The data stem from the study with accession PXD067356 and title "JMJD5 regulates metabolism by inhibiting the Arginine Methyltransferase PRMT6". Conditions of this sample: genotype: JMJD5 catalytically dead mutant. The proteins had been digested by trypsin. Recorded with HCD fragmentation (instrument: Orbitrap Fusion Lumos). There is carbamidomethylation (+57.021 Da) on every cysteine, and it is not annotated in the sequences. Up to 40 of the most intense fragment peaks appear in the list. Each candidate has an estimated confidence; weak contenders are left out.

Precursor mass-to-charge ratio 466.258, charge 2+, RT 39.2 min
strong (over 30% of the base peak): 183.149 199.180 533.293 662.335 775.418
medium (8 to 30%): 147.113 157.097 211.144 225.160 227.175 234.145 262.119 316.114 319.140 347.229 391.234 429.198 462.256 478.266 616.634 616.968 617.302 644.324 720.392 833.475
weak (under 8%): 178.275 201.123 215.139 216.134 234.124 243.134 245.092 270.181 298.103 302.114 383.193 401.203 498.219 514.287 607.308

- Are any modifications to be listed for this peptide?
  Yes, this peptide carries carbamylation on the N-terminus.

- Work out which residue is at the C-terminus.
  Lysine (K).

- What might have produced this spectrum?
  (carb)-LIEADISK
Certainty: probable, 85%

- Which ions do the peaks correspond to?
  147.113 = y1; 157.097 = b1; 201.123 = internal-IS; 215.139 = internal-IE-CO; 216.134 = y2-H2O; 234.145 = y2; 243.134 = internal-IE; 270.181 = b2; 298.103 = internal-EAD-H2O; 316.114 = internal-EAD; 347.229 = y3; 429.198 = internal-IEAD; 462.256 = y4; 533.293 = y5; 644.324 = y6-H2O; 662.335 = y6; 775.418 = y7

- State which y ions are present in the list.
  y1, y2, y3, y4, y5, y6 and y7.

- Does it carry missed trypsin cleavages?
  The peptide contains none.